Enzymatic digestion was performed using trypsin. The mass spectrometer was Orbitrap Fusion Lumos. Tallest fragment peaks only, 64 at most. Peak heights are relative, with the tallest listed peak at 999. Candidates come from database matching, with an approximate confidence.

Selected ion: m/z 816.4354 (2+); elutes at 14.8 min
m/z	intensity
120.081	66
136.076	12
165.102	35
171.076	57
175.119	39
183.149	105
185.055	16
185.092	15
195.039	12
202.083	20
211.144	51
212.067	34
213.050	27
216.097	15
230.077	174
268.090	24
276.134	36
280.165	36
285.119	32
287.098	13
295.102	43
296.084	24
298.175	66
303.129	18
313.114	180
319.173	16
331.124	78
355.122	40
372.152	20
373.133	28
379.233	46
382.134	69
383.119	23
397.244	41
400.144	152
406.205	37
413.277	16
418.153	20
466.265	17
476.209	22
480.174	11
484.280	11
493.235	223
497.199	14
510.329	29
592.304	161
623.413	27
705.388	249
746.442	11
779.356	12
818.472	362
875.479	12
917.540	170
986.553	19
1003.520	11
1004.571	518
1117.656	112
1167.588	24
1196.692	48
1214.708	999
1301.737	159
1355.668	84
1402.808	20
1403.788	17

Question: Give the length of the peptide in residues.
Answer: Residues: 16.

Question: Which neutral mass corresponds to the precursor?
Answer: With 1.00728 as the proton mass, (m/z − 1.00728) × 2 = 1630.856 Da.

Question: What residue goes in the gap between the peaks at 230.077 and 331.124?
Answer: It works out to 101.047, which fits threonine (T) (residue mass 101.048).

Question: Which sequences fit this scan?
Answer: DNTSPISVILVSSGSR (secure, 99%)

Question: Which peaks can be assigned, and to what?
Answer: 175.119 y1; 183.149 internal PI-CO; 185.092 internal SP; 202.083 a2; 211.144 internal PI; 212.067 b2-H2O; 213.050 b2-NH3; 216.097 internal NT; 230.077 b2; 280.165 internal SPI-H2O; 298.175 internal SPI; 303.129 a3; 313.114 b3-H2O; 319.173 y3; 331.124 b3; 397.244 internal PISV; 400.144 b4-H2O; 406.205 y4; 413.277 internal ISVI; 418.153 b4; 476.209 y5-NH3; 493.235 y5; 497.199 b5-H2O; 510.329 internal PISVI; 592.304 y6; 623.413 internal PISVIL; 705.388 y7; 818.472 y8; 917.540 y9; 986.553 y10-H2O; 1004.571 y10; 1117.656 y11; 1196.692 y12-H2O; 1214.708 y12; 1301.737 y13